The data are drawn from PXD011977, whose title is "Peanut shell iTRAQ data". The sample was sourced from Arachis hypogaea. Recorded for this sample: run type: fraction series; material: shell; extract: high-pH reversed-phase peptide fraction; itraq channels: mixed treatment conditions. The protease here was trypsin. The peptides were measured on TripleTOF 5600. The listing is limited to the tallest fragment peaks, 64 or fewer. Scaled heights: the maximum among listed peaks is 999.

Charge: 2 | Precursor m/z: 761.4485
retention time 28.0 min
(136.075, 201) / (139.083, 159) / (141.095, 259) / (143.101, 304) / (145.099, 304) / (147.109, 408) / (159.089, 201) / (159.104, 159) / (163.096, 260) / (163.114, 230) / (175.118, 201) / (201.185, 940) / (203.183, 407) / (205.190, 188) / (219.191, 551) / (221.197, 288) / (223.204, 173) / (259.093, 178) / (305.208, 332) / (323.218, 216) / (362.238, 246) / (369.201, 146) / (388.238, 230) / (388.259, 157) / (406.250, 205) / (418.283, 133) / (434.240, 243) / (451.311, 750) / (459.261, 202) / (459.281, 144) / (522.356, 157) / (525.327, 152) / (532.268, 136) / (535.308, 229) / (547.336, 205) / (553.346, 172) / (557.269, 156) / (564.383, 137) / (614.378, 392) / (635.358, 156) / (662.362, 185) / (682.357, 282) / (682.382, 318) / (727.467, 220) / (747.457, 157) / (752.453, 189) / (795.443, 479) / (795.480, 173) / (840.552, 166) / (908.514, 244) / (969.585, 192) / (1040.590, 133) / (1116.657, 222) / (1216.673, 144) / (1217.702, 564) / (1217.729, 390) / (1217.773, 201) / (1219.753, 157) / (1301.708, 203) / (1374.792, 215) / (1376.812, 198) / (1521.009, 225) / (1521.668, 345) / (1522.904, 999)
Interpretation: (+304.21)-TFELLYK(+304.21), probability 0.99
PTMs: an iTRAQ 8-plex tag on the N-terminus and an iTRAQ 8-plex tag on K7; Monoisotopic mass: 1520.9064 Da; Mass error: -15.7 ppm; Intensity explained: 23%; Backbone bonds with an ion: 6 of 6; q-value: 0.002; Taxon: Arachis hypogaea
Explained peaks: 136.08: Imm-Y | 305.21: tag ion | 451.31: y1 | 525.33: a2 | 535.31: b2-H2O | 614.38: y2 | 682.38: b3 | 727.47: y3 | 752.45: precursor-H2O 2+ | 795.44: b4 | 840.55: y4 | 969.59: y5 | 1116.66: y6